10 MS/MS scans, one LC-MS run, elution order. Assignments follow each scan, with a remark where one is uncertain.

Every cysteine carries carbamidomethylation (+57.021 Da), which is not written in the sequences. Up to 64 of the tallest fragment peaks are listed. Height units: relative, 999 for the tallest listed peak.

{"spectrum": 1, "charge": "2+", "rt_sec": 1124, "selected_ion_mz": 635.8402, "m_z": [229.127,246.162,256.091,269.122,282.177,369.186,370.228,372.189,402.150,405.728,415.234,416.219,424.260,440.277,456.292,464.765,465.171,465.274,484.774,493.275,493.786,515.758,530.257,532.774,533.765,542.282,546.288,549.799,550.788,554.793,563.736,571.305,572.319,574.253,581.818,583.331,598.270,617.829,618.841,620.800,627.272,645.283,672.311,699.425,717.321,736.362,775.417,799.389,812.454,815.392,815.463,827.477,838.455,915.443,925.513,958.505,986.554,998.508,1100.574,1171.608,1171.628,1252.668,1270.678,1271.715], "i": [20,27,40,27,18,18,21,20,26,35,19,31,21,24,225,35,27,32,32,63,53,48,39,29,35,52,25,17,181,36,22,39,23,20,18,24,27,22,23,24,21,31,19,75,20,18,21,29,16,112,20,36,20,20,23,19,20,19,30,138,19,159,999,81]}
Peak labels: no assignments
Ranking: unknown

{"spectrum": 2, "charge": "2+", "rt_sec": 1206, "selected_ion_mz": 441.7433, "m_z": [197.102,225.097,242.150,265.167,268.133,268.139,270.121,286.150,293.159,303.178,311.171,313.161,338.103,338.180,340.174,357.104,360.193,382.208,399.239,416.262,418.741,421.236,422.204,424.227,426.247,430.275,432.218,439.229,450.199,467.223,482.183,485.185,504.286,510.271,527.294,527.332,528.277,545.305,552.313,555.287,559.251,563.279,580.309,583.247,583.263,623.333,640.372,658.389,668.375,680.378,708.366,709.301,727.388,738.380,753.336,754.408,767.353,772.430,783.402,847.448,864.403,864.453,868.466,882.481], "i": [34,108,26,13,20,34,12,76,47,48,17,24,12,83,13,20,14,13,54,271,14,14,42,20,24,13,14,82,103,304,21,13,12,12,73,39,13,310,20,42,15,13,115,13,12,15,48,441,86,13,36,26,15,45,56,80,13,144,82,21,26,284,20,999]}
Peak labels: no assignments
Ranking: unassigned

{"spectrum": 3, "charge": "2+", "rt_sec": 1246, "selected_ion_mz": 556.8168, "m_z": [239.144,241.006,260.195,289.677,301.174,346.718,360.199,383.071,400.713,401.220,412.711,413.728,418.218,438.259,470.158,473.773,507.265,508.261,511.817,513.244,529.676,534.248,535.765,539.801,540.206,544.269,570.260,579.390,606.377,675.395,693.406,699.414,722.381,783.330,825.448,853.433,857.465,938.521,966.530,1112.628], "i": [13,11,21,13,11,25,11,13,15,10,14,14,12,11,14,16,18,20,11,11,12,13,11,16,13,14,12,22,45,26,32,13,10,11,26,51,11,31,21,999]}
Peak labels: no assignments
Ranking: not identified

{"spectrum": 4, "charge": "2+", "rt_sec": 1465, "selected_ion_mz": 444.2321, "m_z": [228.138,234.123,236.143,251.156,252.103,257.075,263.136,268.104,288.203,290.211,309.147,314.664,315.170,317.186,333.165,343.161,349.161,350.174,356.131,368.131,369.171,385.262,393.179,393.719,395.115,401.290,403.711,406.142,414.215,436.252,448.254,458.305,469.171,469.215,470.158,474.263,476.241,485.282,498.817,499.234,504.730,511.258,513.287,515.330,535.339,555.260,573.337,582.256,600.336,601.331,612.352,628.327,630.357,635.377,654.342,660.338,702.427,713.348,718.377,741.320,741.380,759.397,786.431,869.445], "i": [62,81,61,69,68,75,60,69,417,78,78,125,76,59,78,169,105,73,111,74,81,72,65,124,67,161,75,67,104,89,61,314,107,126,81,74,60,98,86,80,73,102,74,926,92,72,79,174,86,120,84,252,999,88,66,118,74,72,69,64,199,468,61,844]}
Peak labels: no assignments
Ranking: no peptide assigned

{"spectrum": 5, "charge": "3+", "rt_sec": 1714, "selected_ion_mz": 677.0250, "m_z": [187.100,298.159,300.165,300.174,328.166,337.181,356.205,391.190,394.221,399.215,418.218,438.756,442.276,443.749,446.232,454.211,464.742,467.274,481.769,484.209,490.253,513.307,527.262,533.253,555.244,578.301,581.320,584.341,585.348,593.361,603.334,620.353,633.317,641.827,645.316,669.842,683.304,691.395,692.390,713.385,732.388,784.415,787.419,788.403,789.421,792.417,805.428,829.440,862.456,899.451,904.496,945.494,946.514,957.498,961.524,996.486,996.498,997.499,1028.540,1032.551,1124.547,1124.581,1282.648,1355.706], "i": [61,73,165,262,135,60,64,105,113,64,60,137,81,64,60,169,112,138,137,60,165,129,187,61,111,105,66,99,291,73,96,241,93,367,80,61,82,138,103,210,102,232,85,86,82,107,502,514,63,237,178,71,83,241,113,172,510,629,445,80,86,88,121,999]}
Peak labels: no assignments
Ranking: no reliable match
A peptide near this m/z would explain some peaks: QVHAALANVGAPDAEAAPTPK, charge 3, m/z 676.69; its peaks: y6 584.34, b6 620.35, y7 713.39, y8 784.42, b8 805.43, y9 899.45, b9 904.50, b10 961.52, y10 996.50

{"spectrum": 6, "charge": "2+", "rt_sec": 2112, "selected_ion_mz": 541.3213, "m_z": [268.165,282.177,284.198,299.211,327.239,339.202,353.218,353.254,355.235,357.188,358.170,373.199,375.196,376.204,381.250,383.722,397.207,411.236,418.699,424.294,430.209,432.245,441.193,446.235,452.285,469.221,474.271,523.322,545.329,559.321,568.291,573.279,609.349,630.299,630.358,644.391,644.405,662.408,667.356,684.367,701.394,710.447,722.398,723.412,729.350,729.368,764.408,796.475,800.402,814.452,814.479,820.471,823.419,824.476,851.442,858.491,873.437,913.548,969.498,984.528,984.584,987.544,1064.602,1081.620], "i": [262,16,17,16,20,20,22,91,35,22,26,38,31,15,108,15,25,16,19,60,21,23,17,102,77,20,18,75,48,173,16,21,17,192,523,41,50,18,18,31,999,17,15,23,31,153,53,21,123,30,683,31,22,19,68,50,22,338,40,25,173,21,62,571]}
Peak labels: no assignments
Ranking: no confident match

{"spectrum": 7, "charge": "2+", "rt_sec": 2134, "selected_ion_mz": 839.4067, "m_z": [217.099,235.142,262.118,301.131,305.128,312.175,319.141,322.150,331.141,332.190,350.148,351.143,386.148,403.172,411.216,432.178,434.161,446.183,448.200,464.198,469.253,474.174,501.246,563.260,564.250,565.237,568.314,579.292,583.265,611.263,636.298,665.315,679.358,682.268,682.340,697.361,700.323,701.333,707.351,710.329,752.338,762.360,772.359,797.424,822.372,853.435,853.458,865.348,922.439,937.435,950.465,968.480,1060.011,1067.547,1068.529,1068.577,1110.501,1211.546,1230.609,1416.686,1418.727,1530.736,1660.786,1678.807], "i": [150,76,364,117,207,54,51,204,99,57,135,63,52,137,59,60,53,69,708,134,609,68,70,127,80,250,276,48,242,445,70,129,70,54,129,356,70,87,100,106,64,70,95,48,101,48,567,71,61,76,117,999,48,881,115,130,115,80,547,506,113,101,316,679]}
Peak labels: no assignments
Ranking: unidentified

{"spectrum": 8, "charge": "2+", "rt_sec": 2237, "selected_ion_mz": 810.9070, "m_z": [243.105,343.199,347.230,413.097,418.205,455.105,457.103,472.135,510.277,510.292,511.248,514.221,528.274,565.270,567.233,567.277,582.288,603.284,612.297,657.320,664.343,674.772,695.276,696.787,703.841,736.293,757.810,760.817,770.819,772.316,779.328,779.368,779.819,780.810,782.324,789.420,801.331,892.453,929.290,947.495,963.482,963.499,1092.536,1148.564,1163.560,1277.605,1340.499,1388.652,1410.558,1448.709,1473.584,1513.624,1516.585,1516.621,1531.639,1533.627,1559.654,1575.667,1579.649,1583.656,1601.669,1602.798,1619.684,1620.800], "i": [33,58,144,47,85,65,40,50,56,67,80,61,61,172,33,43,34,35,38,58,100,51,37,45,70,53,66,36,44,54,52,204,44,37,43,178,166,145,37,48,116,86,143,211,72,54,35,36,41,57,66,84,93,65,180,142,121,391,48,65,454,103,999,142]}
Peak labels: no assignments
Ranking: unknown
A peptide near this m/z would explain some peaks: TLQNAEAIDVFGEGR, charge 2, m/z 810.40; its peaks: b3 343.20, y4 418.21, b5 528.27, y5 565.27, b6 657.32, y6 664.34, y7 779.37, y8 892.45, y10 1092.54, y12 1277.61

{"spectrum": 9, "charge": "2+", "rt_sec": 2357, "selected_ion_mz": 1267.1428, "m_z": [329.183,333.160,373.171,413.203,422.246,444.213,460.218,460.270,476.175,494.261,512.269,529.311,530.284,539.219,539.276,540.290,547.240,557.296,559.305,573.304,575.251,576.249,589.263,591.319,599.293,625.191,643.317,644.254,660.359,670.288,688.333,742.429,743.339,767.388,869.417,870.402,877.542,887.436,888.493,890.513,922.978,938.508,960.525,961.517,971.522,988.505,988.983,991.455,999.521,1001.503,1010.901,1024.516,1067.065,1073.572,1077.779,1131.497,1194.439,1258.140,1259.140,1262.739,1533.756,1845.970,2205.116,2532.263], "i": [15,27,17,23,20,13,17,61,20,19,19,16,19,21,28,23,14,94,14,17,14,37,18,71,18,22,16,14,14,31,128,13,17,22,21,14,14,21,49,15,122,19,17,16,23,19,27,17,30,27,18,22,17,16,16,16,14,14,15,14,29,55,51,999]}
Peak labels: no assignments
Ranking: none found

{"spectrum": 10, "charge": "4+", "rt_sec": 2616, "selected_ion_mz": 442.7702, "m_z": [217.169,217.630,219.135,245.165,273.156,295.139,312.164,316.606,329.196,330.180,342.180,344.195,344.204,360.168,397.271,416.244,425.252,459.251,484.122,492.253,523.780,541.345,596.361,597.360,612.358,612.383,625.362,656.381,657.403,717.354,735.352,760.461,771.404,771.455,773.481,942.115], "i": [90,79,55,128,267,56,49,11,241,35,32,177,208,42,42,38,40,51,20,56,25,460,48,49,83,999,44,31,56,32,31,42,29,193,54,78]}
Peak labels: no assignments
Ranking: no peptide assigned

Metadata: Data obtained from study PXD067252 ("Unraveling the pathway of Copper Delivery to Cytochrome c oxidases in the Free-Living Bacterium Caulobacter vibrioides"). The sample was taken from Caulobacter vibrioides NA1000. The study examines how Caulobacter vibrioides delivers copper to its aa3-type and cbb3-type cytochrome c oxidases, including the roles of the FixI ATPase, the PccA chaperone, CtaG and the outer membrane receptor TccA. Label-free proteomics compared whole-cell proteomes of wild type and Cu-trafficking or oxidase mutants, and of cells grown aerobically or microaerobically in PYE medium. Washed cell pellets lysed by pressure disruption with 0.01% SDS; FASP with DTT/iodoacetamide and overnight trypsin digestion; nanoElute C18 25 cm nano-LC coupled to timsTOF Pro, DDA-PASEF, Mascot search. Experimental condition: strain: NA1000; material: whole cells. Digestion protease: trypsin. Acquisition was done on timsTOF Pro.